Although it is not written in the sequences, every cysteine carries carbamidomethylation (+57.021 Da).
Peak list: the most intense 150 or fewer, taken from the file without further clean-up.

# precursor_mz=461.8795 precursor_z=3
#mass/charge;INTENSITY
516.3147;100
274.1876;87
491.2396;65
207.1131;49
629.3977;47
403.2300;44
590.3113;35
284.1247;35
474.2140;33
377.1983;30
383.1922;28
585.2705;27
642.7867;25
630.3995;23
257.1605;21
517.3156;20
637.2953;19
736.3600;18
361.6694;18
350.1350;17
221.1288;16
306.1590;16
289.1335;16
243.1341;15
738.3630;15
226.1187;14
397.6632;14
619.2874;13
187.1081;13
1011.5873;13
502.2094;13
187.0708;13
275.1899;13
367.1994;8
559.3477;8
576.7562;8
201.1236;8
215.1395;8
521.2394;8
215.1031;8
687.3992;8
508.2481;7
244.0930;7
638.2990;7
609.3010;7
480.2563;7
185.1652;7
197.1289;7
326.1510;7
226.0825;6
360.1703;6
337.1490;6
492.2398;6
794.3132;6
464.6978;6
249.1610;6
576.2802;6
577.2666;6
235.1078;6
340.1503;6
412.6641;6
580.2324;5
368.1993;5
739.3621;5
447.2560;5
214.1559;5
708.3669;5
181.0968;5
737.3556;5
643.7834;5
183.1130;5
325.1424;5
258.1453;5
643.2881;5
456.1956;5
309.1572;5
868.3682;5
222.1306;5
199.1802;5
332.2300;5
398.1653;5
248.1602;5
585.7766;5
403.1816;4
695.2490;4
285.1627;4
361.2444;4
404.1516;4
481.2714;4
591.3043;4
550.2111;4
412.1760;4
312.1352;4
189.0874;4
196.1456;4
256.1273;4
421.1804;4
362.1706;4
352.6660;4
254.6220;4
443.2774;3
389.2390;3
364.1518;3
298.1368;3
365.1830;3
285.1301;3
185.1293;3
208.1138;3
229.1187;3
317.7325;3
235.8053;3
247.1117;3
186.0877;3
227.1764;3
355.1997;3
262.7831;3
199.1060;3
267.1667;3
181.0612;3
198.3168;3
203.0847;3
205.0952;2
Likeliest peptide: VDQLSNDVNAMR, carrying a sodium ion in place of a proton (+21.982 Da) at an undetermined site, probability 90%
Identified fragments:
491.24,y4
590.31,y5
474.21,y4-NH3
377.20,y3
585.27,y10^2
642.79,y11^2
306.16,y2
289.13,y2-NH3
187.11,a2
576.76,y10-NH3^2
521.24,y9^2
215.10,b2
360.17,y3-NH3
492.24,y4 iso1
794.31,b7
464.70,y8^2
412.66,y7-NH3^2
643.29,y11^2 iso1
585.78,y10^2 iso1
412.18,y7-H2O^2
421.18,y7^2

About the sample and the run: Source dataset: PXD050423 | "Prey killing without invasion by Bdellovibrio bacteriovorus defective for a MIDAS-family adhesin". Sample details: organism: Escherichia coli prey with Bdellovibrio bacteriovorus predator; strain: B. bacteriovorus HD100 Δbd0875 on E. coli S17-1; material: empty bdelloplasts enriched by Percoll gradient; genotype: predator deletion of bd0875 (MIDAS adhesin). Digested with trypsin. Spectra from Q Exactive, fragmentation method HCD.